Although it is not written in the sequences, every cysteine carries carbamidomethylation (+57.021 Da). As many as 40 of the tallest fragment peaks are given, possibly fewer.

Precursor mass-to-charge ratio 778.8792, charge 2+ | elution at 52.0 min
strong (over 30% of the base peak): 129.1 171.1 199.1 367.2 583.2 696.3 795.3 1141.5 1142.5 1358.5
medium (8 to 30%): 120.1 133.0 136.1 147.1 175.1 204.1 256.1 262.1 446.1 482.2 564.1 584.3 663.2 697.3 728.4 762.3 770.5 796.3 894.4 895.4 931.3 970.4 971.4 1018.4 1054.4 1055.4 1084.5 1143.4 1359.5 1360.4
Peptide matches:
  VVGCSCVVITDYGK, probability 0.99
Elemental formula: C66H109N17O22S2; Monoisotopic mass: 1555.7375 Da; Precursor mass error: +4.1 ppm; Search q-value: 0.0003; Source protein: 40S ribosomal protein S12 (A0A913WST4); Position in protein: 109-122
Assigned peaks:
y1 147.1
y2 204.1
y3 367.2
y4 482.2
y5 583.2
y6 696.3
y7 795.3
y8 894.4
y9 1054.4
y10 1141.5
y12 1358.5
b2 199.1
b3 256.1
b6 663.2
b7 762.3
y1-H2O 129.1
a2 171.1
imm. Y 136.1
y5 M+1 584.3
y6 M+1 697.3
y7 M+1 796.3
y8 M+1 895.4
y9 M+1 1055.4
y10 M+1 1142.5
y12 M+1 1359.5

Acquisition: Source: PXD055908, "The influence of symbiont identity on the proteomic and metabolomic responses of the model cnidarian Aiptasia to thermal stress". Sample from Exaiptasia diaphana. Protease: trypsin. Fragmentation: HCD; instrument: Orbitrap Fusion Lumos. Low-resolution MS/MS; allow 0.5 m/z on fragment masses.